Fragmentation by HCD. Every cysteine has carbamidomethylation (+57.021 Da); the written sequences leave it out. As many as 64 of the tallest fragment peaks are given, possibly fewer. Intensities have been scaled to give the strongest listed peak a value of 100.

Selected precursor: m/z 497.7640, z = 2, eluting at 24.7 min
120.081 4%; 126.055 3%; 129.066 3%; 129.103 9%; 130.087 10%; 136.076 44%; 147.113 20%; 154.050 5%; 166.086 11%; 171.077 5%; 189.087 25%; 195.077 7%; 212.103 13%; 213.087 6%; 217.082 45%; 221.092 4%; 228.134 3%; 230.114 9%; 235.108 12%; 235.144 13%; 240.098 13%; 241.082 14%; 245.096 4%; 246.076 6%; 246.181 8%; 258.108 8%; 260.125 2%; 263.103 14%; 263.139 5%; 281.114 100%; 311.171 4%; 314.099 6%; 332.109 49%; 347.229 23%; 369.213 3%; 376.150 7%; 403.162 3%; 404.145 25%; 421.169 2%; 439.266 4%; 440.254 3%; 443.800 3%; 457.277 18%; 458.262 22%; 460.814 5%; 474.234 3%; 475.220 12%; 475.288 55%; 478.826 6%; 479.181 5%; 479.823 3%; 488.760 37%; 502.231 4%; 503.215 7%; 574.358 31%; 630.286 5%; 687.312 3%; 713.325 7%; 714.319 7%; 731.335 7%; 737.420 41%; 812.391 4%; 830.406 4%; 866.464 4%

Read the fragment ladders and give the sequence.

In neutral form, the 2+ precursor at m/z 497.7640 has a mass of 993.513 Da.

y series read C-terminus first; origin at water plus a proton (19.018):
y1 147.113: +128.095 = K
y2 246.181: +99.068 = V
y3 347.229: +101.048 = T
y4 475.288: +128.059 = Q
y5 574.358: +99.070 = V
y6 737.420: +163.062 = Y
y7 866.464: +129.044 = E
Taking the last y ion from MH+ leaves 128.06 = Q

Take a proton (1.007) as the start and read the b series from the N-terminus:
b2 258.108: +257.101 = tentatively A + W, or C(+57.02) + P, or E + Q, order unknown
b3 421.169: +163.061 = Y

Match = QEYVQTVK, mass (calc.) = 993.513 Da.

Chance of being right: 0.99
Annotation: 147.113 [y1 +K] | 246.181 [y2 +V] | 347.229 [y3 +T] | 475.288 [y4 +Q] | 574.358 [y5 +V] | 737.420 [y6 +Y] | 369.213 [y6++] | 866.464 [y7 +E] | 258.108 [b2 +QE] | 421.169 [b3 +Y] | 129.103 [y1-H2O] | 130.087 [y1-NH3] | 457.277 [y4-H2O] | 458.262 [y4-NH3] | 240.098 [b2-H2O] | 241.082 [b2-NH3] | 403.162 [b3-H2O] | 404.145 [b3-NH3] | 502.231 [b4-H2O] | 503.215 [b4-NH3] | 630.286 [b5-H2O] | 731.335 [b6-H2O] | 830.406 [b7-H2O] | 230.114 [a2] | 488.760 [precursor-H2O++] | 228.134 [int(VQ)] | 235.144 [int(YV-CO)] | 263.139 [int(YV)] | 136.076 [imm(Y)]